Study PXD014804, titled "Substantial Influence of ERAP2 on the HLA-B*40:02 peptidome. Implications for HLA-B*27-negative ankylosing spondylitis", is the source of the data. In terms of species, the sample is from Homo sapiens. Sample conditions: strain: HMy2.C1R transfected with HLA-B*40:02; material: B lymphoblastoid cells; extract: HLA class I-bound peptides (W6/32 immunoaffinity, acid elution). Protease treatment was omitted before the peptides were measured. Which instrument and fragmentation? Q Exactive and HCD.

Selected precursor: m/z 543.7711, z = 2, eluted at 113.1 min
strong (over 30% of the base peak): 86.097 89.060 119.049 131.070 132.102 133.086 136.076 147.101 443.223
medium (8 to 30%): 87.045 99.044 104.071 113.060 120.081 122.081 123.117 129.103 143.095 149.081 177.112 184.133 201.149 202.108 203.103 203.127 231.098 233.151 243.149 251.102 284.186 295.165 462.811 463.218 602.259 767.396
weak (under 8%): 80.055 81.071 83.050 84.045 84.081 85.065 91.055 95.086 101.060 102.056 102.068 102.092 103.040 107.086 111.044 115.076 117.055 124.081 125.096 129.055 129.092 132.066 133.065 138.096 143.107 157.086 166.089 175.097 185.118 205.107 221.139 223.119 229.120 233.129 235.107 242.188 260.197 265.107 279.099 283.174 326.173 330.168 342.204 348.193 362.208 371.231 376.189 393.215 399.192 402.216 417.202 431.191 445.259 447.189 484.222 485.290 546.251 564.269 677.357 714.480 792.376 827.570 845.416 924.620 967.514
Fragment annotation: y1 +I = 132.102 | y2 +Y = 295.165 | b2 +TE = 231.098 | b3 +V = 330.168 | b4 +S = 417.202 | b5 +F = 564.269 | b6 +L = 677.357 | b7 +D = 792.376 | b4-18 = 399.192 | b5-18 = 546.251 | a2 = 203.103 | internal SFL = 348.193 | internal FLD = 376.189 | internal EVSF = 463.218 | immonium E-18 = 84.045 | immonium L/I = 86.097 | immonium E = 102.056 | immonium F = 120.081 | immonium Y = 136.076
Top candidate: TEVSFLDYI (99%)
PTMs: none; Chemical formula: C51H75N9O17; Mass error: -0.4 ppm; Intensity explained: 32%; Order taken from the database: T1-E2